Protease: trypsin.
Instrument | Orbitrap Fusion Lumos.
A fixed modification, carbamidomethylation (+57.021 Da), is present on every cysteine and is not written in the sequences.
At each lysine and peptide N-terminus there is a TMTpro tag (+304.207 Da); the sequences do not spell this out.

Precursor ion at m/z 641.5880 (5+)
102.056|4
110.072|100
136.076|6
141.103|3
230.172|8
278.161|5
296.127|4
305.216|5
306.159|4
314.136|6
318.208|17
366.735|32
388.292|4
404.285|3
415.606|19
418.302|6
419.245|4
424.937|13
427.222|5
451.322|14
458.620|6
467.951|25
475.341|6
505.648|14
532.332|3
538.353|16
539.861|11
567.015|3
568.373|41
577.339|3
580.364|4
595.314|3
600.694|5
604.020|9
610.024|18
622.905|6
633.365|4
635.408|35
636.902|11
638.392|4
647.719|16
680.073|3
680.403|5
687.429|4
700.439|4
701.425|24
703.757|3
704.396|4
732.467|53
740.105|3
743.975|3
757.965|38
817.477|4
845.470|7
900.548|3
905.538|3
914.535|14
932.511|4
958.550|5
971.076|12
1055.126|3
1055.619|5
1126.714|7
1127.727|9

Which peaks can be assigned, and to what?
451.322: y1 +K
538.353: y2 +S
635.408: y3 +P
318.208: y3²⁺
732.467: y4 +P
366.735: y4²⁺
404.285: b1 +V
475.341: b3²⁺ +KL
539.861: b4²⁺ +E
568.373: b5²⁺ +G
636.902: b6²⁺ +H
424.937: b6³⁺
701.425: b7²⁺ +E
467.951: b7³⁺
757.965: b8²⁺ +L
505.648: b8³⁺
567.015: b10³⁺ +PS
914.535: b11²⁺ +E
610.024: b11³⁺
971.076: b12²⁺ +L
647.719: b12³⁺
680.073: b13³⁺ +P
1055.126: b14²⁺ +A
703.757: b14³⁺
905.538: b11-H2O²⁺
296.127: internal-PSE-H2O
306.159: internal-PAH
314.136: internal-PSE
419.245: internal-LPAH
427.222: internal-ELPS
595.314: internal-PSELPA
102.056: imm. E
110.072: imm. H
305.216: whole tag
680.403: b13³⁺ isotope
1055.619: b14²⁺ isotope

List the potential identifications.
VKLEGHELPSELPAHLLPPSK (firm, 99%)

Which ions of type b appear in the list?
b1, b3, b4, b5, b6, b7, b8, b10, b11, b12, b13 and b14.